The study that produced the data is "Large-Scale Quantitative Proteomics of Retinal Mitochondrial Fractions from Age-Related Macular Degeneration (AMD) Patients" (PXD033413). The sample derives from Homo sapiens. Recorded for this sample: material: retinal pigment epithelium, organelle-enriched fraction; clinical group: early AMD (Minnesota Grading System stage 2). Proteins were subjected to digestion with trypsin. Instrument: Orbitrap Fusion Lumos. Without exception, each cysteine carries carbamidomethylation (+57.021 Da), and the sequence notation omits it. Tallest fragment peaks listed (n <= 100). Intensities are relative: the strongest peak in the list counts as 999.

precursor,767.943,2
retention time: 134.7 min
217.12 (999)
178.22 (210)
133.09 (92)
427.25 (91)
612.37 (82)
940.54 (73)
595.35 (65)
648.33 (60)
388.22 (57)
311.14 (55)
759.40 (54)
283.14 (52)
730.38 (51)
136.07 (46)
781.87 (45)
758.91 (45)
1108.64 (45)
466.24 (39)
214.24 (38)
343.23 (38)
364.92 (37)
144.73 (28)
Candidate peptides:
#1 VTGIQLLNTPAPLPT (prob. 0.80)
Identified fragments: y2+ (217.12) | y4+ (427.25) | b6+ (612.37) | b9+ (940.54) | y6+ (595.35) | b11+ (1108.64)